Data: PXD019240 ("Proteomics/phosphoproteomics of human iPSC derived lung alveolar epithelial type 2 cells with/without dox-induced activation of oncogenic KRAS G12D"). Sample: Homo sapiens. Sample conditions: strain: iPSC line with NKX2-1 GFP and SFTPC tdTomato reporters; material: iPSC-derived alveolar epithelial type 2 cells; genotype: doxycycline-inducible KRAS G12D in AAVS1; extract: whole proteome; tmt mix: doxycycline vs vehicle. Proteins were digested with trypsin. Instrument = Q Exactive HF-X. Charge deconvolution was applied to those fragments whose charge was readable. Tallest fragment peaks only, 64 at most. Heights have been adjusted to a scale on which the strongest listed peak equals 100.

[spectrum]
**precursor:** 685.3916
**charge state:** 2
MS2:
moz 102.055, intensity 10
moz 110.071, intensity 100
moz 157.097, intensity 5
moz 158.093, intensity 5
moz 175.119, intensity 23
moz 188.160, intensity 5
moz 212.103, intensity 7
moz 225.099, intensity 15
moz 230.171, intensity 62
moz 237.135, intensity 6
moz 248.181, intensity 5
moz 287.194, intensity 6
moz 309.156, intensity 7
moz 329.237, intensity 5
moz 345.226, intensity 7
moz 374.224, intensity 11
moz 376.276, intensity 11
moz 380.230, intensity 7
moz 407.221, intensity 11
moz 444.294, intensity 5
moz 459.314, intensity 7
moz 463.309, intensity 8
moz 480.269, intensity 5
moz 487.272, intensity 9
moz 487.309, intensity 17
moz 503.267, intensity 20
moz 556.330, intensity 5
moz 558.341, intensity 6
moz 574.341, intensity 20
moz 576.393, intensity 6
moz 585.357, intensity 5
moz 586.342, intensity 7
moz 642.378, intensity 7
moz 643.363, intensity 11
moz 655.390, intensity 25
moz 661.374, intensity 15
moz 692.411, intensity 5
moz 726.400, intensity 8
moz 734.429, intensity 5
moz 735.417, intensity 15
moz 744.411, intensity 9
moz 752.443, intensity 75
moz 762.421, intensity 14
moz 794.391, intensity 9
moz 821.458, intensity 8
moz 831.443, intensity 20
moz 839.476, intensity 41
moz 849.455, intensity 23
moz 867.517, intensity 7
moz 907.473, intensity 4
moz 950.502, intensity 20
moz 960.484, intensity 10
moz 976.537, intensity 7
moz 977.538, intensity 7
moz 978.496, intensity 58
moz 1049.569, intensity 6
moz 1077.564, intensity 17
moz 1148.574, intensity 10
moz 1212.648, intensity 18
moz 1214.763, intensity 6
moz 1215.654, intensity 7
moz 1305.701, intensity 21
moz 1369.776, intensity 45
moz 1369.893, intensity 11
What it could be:
#1 (tmt)-GTDYQLSK(tmt), 90%
PTMs: a TMT 6/10/11-plex tag on the N-terminus and a TMT 6/10/11-plex tag on K8; Molecular formula: C55[13C]8H102N12[15N]2O19; Monoisotopic mass: 1368.7655 Da; Intensity explained: 18%; Protein match: Tyrosine--tRNA ligase, cytoplasmic (YARS1, P54577); Position in protein: 120-127; Order taken from the database: T2-D3, Y4-Q5
Fragment matches:
| m/z | ion |
|---|---|
| 230.171 | whole tag |
| 287.194 | b1+ |
| 376.276 | y1+ |
| 463.309 | y2+ |
| 503.267 | b3+ |
| 576.393 | y3+ |
| 794.391 | b5+ |
| 867.517 | y5+ |
| 907.473 | b6+ |
| 1369.776 | parent+ |